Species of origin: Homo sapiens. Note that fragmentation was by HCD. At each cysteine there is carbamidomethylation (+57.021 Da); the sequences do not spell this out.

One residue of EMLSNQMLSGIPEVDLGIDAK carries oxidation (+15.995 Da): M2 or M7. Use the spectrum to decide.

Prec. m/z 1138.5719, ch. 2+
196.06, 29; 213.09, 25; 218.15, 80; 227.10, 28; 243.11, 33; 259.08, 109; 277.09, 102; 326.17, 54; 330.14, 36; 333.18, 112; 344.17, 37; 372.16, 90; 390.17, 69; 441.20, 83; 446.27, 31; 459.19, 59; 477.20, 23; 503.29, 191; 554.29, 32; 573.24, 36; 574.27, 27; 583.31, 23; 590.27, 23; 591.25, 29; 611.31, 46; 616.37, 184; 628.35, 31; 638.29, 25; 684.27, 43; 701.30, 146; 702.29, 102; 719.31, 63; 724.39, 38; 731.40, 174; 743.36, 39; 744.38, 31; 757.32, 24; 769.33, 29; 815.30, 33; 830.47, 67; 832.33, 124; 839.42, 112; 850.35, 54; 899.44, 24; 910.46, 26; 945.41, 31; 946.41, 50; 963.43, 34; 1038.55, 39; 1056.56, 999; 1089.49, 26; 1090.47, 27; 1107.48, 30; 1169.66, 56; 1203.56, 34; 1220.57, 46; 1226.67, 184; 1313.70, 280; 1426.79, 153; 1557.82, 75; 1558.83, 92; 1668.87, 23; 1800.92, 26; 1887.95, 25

The site is M2: EM[Oxidation]LSNQMLSGIPEVDLGIDAK. With the modification on M2 there is a fit to b2 at 277.09, b3 at 390.17 and y15 at 1557.82; with it on M7 there is not.

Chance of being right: 0.99
Assignments: 213.09 b2-CH4SO | 218.15 y2 | 227.10 PE internal | 243.11 NQ internal | 259.08 b2-H2O | 277.09 b2 | 326.17 b3-CH4SO | 330.14 SNQ internal | 333.18 y3 | 372.16 b3-H2O | 390.17 b3 | 441.20 PEVD internal | 446.27 y4 | 459.19 b4-H2O | 477.20 b4 | 503.29 y5 | 554.29 PEVDL internal | 573.24 b5-H2O | 591.25 b5 | 611.31 PEVDLG internal | 616.37 y6 | 701.30 b6-H2O | 719.31 b6 | 731.40 y7 | 830.47 y8 | 832.33 b7-H2O | 850.35 b7 | 899.44 b8-CH4SO | 946.41 b8-NH3 | 963.43 b8 | 1038.55 y10-H2O | 1056.56 y10 | 1090.47 b10-NH3 | 1107.48 b10 | 1169.66 y11 | 1220.57 b11 | 1226.67 y12 | 1313.70 y13 | 1426.79 y14 | 1557.82 y15 | 1558.83 y15 13C | 1668.87 y16-NH3